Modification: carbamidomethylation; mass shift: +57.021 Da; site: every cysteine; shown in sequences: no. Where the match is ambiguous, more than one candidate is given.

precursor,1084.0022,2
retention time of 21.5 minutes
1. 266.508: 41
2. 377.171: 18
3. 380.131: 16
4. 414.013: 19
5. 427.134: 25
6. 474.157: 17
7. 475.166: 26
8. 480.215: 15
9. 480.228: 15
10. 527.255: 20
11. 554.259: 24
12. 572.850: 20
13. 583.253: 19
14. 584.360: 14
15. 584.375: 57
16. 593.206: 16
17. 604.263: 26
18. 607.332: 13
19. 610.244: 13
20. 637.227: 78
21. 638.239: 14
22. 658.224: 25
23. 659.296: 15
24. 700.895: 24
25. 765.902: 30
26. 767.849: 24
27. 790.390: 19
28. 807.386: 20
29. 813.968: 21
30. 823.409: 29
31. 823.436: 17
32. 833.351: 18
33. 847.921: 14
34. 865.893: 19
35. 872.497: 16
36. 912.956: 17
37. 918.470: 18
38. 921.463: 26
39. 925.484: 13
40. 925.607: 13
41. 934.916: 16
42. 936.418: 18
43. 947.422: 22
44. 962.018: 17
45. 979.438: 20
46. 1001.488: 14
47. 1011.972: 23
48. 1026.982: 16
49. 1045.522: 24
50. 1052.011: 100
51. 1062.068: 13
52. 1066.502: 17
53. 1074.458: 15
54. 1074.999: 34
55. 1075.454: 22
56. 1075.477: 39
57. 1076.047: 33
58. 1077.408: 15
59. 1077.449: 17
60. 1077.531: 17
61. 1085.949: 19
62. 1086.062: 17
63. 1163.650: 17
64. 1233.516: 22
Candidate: NPM[Oxidation]DYPVEDAFCKPQLVK
Confidence in the match: 0.90
PTMs: oxidation on M3 | Chemical formula: C96H147N23O30S2 | Theoretical neutral mass: 2166.0126 Da | Explained intensity: 26% | Bond coverage: 7 of 17 | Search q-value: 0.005 | Source protein: Retinoic acid-induced protein 3 (GPRC5A, Q8NFJ5) | Residues: 273-290 | Organism: Homo sapiens
Assigned peaks:
1. 266.508: 41 <none>
2. 377.171: 18 <none>
3. 380.131: 16 <none>
4. 414.013: 19 <none>
5. 427.134: 25 <none>
6. 474.157: 17 <b4>
7. 475.166: 26 <none>
8. 480.215: 15 <none>
9. 480.228: 15 <none>
10. 527.255: 20 <none>
11. 554.259: 24 <none>
12. 572.850: 20 <none>
13. 583.253: 19 <none>
14. 584.360: 14 <none>
15. 584.375: 57 <y5>
16. 593.206: 16 <none>
17. 604.263: 26 <none>
18. 607.332: 13 <none>
19. 610.244: 13 <none>
20. 637.227: 78 <b5>
21. 638.239: 14 <none>
22. 658.224: 25 <none>
23. 659.296: 15 <none>
24. 700.895: 24 <none>
25. 765.902: 30 <y13²⁺>
26. 767.849: 24 <none>
27. 790.390: 19 <none>
28. 807.386: 20 <none>
29. 813.968: 21 <none>
30. 823.409: 29 <none>
31. 823.436: 17 <none>
32. 833.351: 18 <b7>
33. 847.921: 14 <none>
34. 865.893: 19 <none>
35. 872.497: 16 <y7>
36. 912.956: 17 <none>
37. 918.470: 18 <none>
38. 921.463: 26 <none>
39. 925.484: 13 <none>
40. 925.607: 13 <none>
41. 934.916: 16 <none>
42. 936.418: 18 <none>
43. 947.422: 22 <none>
44. 962.018: 17 <none>
45. 979.438: 20 <none>
46. 1001.488: 14 <none>
47. 1011.972: 23 <none>
48. 1026.982: 16 <y17²⁺>
49. 1045.522: 24 <none>
50. 1052.011: 100 <precursor-CH4SO²⁺>
51. 1062.068: 13 <none>
52. 1066.502: 17 <none>
53. 1074.458: 15 <none>
54. 1074.999: 34 <precursor-H2O²⁺>
55. 1075.454: 22 <none>
56. 1075.477: 39 <none>
57. 1076.047: 33 <none>
58. 1077.408: 15 <b9>
59. 1077.449: 17 <none>
60. 1077.531: 17 <none>
61. 1085.949: 19 <none>
62. 1086.062: 17 <none>
63. 1163.650: 17 <none>
64. 1233.516: 22 <none>

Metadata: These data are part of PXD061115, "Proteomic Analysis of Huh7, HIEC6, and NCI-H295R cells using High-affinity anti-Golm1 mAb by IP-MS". Taxon: Homo sapiens. Recorded for this sample: strain: HIEC-6; treatment: anti-Golm1 (GP73) antibody pull-down; extract: immunoprecipitation. Peptides were produced with trypsin as the protease. The instrument in this experiment was Bruker Daltonics timsTOF series.